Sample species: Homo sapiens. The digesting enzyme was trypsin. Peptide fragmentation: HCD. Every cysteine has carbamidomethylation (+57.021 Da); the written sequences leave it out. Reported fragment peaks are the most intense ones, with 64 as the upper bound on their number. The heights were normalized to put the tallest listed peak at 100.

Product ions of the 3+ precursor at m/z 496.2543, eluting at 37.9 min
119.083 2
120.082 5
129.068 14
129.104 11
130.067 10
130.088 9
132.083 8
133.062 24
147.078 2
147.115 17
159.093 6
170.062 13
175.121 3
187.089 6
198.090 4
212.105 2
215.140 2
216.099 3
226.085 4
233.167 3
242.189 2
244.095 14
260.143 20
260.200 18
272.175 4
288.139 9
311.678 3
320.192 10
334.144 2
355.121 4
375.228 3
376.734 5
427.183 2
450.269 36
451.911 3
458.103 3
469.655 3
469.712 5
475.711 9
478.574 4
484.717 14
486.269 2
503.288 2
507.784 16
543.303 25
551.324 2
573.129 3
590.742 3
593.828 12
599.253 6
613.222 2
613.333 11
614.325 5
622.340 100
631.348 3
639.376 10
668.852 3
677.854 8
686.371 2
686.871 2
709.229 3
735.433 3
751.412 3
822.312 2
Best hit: N(deam)QGTADFLPNRPR [highly likely] or NQ(deam)GTADFLPNRPR [less likely]
The fragments leave the site open.
Calculated monoisotopic mass: 1485.7324 Da; Observed mass: 1485.741 Da
Peak annotations (top candidate): imm. F = 120.082 | y1 = 175.121 | int. PN = 212.105 | a2 = 216.099 | b2-H2O = 226.085 | b2 = 244.095 | y2 = 272.175 | y5-NH3++ = 311.678 | y5++ = 320.192 | int. ADF = 334.144 | y6++ = 376.734 | y7++ = 450.269 | y8++ = 507.784 | y9++ = 543.303 | y10++ = 593.828 | y11-H2O++ = 613.333 | y11++ = 622.340 | y5 = 639.376 | y12-NH3++ = 677.854 | y12++ = 686.371 | y12++ isotope = 686.871 | y6-NH3 = 735.433